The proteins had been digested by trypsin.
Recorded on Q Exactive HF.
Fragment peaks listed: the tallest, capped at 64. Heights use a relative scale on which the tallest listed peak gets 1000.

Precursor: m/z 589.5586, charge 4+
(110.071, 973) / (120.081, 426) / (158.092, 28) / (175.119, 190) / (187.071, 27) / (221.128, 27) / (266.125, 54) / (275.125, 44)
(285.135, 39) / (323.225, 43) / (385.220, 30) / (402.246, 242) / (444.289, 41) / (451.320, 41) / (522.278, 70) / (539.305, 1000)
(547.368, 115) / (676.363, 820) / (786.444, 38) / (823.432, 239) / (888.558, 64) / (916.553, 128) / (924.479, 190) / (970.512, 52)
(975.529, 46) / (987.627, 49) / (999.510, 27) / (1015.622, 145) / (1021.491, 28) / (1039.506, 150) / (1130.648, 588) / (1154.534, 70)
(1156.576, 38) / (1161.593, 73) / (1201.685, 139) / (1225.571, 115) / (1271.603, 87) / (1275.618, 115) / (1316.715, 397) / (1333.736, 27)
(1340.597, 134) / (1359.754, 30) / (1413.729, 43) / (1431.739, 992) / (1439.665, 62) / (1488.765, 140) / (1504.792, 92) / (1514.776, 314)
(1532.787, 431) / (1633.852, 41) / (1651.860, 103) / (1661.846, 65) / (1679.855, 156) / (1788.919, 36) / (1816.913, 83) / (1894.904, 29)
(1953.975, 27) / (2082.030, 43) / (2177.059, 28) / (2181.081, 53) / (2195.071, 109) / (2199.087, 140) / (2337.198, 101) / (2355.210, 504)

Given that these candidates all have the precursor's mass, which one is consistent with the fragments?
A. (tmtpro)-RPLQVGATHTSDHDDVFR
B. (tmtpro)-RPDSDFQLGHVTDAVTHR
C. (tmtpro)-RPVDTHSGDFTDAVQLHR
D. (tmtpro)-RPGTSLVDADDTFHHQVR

Selected: D, (tmtpro)-RPGTSLVDADDTFHHQVR. How many b and y ions match? 3 for A, 3 for B, 3 for C and 24 for D.

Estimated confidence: 0.99
Matched peaks: y4+ 539.305, b11+ 1431.739, imm H 110.071, y5+ 676.363, b8+ 1130.648, precursor+ 2355.210, b12+ 1532.787, imm F 120.081, b10+ 1316.715, b12-H2O+ 1514.776, y3+ 402.246, y6+ 823.432, y1+ 175.119, y7+ 924.479, b13+ 1679.855, y8+ 1039.506, b7+ 1015.622, b9+ 1201.685, y11+ 1340.597, b6+ 916.553, y10+ 1225.571, a13+ 1651.860, a12+ 1504.792, b14+ 1816.913, y4-NH3+ 522.278, y9+ 1154.534, b13-H2O+ 1661.846, a6+ 888.558, y12+ 1439.665, internal HQ 266.125, b17+ 2181.081, a7+ 987.627, internal HH 275.125, b16+ 2082.030, b11-H2O+ 1413.729, internal FH 285.135, b5-NH3+ 786.444, a14+ 1788.919, y3-NH3+ 385.220, y17+ 1894.904, y1-NH3+ 158.092, y8-H2O+ 1021.491, internal DA 187.071, b15+ 1953.975